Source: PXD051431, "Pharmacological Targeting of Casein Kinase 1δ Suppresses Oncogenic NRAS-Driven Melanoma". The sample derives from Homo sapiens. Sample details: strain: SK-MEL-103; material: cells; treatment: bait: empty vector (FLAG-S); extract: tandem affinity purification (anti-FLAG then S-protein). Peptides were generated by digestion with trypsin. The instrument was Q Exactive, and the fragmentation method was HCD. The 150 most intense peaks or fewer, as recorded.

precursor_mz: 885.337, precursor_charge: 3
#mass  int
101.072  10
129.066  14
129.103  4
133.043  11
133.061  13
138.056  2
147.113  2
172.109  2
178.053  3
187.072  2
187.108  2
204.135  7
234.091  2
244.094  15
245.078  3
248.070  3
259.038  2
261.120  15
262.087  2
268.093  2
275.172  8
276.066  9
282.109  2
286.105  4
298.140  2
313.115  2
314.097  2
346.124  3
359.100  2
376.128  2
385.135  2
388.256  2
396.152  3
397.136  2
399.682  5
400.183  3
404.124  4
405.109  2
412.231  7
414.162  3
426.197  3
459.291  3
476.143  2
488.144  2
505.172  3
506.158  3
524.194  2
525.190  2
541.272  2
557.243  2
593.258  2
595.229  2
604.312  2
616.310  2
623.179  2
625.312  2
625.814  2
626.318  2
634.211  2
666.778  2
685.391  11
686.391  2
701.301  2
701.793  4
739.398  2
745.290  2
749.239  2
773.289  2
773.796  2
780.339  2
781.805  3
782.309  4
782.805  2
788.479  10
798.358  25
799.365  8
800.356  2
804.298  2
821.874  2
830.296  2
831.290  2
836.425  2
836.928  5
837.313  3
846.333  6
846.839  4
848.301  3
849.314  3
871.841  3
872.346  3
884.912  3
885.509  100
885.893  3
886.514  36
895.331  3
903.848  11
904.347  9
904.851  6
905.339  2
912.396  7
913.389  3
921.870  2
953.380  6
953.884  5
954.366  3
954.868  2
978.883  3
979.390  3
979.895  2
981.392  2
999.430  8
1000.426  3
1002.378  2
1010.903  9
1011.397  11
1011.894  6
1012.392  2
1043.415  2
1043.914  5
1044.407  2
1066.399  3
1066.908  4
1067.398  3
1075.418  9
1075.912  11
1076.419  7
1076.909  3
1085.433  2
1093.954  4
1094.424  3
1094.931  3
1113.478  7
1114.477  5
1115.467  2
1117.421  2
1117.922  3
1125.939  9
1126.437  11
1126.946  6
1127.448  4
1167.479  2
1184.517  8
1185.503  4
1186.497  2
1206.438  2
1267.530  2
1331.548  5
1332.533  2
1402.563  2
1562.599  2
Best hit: GADC[+57.0215]TEDVDEC[+57.0215]AM[+15.9949]ANSNPC[+57.0215]EHAGK, probability 0.99
Chemical formula: C100H156N32O45S4
Protein: Neurogenic locus notch homolog protein 2 (NOTCH2, Q04721)
Organism: Homo sapiens
Neutral mass: 2652.989 Da
Order not fixed by the main ion series: G1-A2
Peak annotations: 147.113 is y1, 204.135 is y2, 275.172 is y3, 412.231 is y4, 541.272 is y5, 701.301 is y6, 798.358 is y7, 399.682 is y7^2, 912.396 is y8, 999.430 is y9, 1113.478 is y10, 557.243 is y10^2, 1184.517 is y11, 1331.548 is y12, 701.793 is y13^2, 1562.599 is y14, 781.805 is y14^2, 846.333 is y15^2, 903.848 is y16^2, 953.380 is y17^2, 1010.903 is y18^2, 1075.418 is y19^2, 1125.939 is y20^2, 129.066 is b2, 244.094 is b3, 404.124 is b4, 505.172 is b5, 634.211 is b6, 749.239 is b7, 848.301 is b8, 129.103 is y1-18, 187.108 is y2-17, 780.339 is y7-18, 1167.479 is y11-17, 773.289 is y14-17^2, 871.841 is y16-64^2, 895.331 is y16-17^2, 1002.378 is y18-17^2, 1043.415 is y19-64^2, 1066.399 is y19-18^2, 1117.421 is y20-17^2, 830.296 is b8-18, 101.072 is a2, 376.128 is a4, 187.072 is int(AD), 234.091 is int(C[+57.0215]T-28), 245.078 is int(ED), 248.070 is int(DC[+57.0215]-28), 262.087 is int(C[+57.0215]T), 276.066 is int(DC[+57.0215]), 346.124 is int(TED), 405.109 is int(DEC[+57.0215]), 476.143 is int(DEC[+57.0215]A), 506.158 is int(DC[+57.0215]TE), 524.194 is int(PC[+57.0215]EH), 595.229 is int(PC[+57.0215]EHA), 133.043 is C(cam) immonium, 400.183 is y7^2+i, 773.796 is y14-17^2+i, 782.309 is y14^2+i, 782.805 is y14^2+2i, 799.365 is y7+i, 846.839 is y15^2+i, 872.346 is y16-64^2+i, 904.347 is y16^2+i, 904.851 is y16^2+2i, 953.884 is y17^2+i, 1000.426 is y9+i, 1011.397 is y18^2+i, 1011.894 is y18^2+2i, 1012.392 is y18^2+3i, 1066.908 is y19-18^2+i, 1075.912 is y19^2+i, 1076.419 is y19^2+2i, 1114.477 is y10+i, 1117.922 is y20-17^2+i, 1126.437 is y20^2+i, 1126.946 is y20^2+2i, 1127.448 is y20^2+3i